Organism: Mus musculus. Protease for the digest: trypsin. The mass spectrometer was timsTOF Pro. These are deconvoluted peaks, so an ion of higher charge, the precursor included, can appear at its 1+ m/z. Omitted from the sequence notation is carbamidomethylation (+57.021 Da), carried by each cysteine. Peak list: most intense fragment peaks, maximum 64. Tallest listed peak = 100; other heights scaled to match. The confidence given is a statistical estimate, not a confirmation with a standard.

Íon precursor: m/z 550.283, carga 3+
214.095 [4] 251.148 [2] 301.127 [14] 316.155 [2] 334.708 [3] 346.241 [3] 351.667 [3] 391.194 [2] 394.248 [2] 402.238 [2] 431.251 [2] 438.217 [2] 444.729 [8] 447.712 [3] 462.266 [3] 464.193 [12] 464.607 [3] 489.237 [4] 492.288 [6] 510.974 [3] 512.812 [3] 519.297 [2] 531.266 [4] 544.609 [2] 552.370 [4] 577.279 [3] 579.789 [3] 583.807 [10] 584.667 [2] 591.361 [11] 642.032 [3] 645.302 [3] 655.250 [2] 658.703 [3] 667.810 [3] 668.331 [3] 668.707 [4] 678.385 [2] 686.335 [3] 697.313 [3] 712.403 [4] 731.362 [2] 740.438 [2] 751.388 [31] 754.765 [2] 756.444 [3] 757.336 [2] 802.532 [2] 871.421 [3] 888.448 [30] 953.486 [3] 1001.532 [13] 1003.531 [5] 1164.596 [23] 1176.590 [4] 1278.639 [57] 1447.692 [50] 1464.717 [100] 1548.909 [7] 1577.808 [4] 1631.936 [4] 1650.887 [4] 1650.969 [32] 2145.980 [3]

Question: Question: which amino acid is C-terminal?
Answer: That is arginine (R).

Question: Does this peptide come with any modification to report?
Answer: No, nothing to report.

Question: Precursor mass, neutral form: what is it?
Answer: From (m/z − 1.00728) × 3 we get 1647.827 Da.

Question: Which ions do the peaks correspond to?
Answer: y11 at 1464.72 | y10 at 1278.64 | y11-NH3 at 1447.69 | y6 at 751.39 | y7 at 888.45 | y9 at 1164.60 | internal WN at 301.13 | y8 at 1001.53 | internal WNY at 464.19 | y5 at 591.36 | y7^2 at 444.73 | y4 at 492.29 | y12 at 1577.81 | y7-NH3 at 871.42 | internal IWNY at 577.28 | parent-NH3^3 at 544.61 | internal IH at 251.15 | internal NYI at 391.19

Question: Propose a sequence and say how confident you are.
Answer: AIWNYIHCVFGIR
Confidence: 99%
Other possibilities: none in contention

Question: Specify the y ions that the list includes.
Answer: y4, y5, y6, y7, y8, y9, y10, y11 and y12.